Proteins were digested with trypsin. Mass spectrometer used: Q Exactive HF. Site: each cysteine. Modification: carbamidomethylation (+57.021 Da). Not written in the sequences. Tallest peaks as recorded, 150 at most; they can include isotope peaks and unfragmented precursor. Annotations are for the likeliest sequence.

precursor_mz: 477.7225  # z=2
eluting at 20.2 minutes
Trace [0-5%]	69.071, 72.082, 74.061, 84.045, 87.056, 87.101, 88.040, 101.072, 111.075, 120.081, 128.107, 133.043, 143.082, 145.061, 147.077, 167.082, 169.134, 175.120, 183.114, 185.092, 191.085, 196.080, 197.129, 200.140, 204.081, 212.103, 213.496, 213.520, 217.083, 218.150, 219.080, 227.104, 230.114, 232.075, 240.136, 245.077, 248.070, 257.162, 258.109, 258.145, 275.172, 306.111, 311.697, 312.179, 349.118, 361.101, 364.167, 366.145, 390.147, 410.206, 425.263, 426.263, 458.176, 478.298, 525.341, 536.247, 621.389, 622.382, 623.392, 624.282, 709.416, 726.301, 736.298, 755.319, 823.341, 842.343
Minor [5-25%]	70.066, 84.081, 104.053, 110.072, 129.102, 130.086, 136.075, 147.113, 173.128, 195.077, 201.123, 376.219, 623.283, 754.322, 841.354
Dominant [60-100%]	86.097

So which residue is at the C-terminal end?
K = lysine.

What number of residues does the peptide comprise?
The peptide is 8 residues long.

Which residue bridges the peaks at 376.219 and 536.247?
Peak-to-peak difference 160.028; matches cysteine (C) with carbamidomethylation, residue mass 160.031.

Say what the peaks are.
147.113 -> y1 +K, 275.172 -> y2 +Q, 376.219 -> y3 +T, 536.247 -> y4 +C, 623.283 -> y5 +S, 754.322 -> y6 +M, 841.354 -> y7 +S, 201.123 -> b2 +IS, 129.102 -> y1-H2O, 130.086 -> y1-NH3, 257.162 -> y2-H2O, 258.145 -> y2-NH3, 823.341 -> y7-H2O, 183.114 -> b2-H2O, 173.128 -> a2, 191.085 -> int(SM-CO), 212.103 -> int(TQ-H2O), 219.080 -> int(SM), 230.114 -> int(TQ), 248.070 -> int(SC), 306.111 -> int(SMS), 349.118 -> int(SCT), 390.147 -> int(CTQ), 74.061 -> imm. T, 84.045 -> imm. Q-NH3, 84.081 -> imm. K-NH3, 86.097 -> imm. L/I, 101.072 -> imm. Q, 104.053 -> imm. M, 133.043 -> imm. C(cam), 87.101 -> imm. L/I 13C, 624.282 -> y5 13C, 755.319 -> y6 13C

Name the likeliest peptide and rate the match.
ISMSCTQK, very high

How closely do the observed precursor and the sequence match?
Calc. m/z 477.7228, error -0.6 ppm.